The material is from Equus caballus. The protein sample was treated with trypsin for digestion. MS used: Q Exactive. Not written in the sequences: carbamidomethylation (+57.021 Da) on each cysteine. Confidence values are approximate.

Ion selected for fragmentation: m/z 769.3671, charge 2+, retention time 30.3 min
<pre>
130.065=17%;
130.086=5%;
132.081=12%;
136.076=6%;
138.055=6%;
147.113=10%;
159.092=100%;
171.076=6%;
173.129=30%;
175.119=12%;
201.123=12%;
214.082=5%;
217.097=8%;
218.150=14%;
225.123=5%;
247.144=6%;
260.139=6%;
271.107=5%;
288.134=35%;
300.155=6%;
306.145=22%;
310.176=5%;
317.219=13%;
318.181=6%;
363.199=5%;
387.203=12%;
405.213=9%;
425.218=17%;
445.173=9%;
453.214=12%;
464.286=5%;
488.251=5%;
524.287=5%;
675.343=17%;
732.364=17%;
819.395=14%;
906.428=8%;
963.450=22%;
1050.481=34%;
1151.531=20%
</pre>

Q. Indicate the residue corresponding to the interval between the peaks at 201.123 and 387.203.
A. A difference of 186.080 is observed; it matches tryptophan (W), residue mass 186.079.

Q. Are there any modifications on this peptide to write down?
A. No reportable modification.

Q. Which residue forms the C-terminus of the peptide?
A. R, arginine.

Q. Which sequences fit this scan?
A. SIWTSGSSGPGSASTR
Match confidence: very strong, 99%
Runners-up: none

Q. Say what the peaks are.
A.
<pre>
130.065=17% [?];
130.086=5% [?];
132.081=12% [?];
136.076=6% [?];
138.055=6% [?];
147.113=10% [?];
159.092=100% [immonium W];
171.076=6% [?];
173.129=30% [a2+];
175.119=12% [y1+];
201.123=12% [b2+];
214.082=5% [?];
217.097=8% [?];
218.150=14% [?];
225.123=5% [?];
247.144=6% [?];
260.139=6% [internal WT-CO];
271.107=5% [?];
288.134=35% [internal WT];
300.155=6% [?];
306.145=22% [?];
310.176=5% [?];
317.219=13% [?];
318.181=6% [?];
363.199=5% [y3+];
387.203=12% [b3+];
405.213=9% [?];
425.218=17% [?];
445.173=9% [?];
453.214=12% [?];
464.286=5% [?];
488.251=5% [b4+];
524.287=5% [?];
675.343=17% [y7+];
732.364=17% [y8+];
819.395=14% [y9+];
906.428=8% [y10+];
963.450=22% [y11+];
1050.481=34% [y12+];
1151.531=20% [y13+]
</pre>

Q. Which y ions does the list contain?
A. y1, y3, y7, y8, y9, y10, y11, y12 and y13.

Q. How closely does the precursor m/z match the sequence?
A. Calculated m/z 769.3657 implies an error of +1.8 ppm.

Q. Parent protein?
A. Fibrinogen A-alpha chain (O97641), residues 229 to 244 (shared; other genes: 2).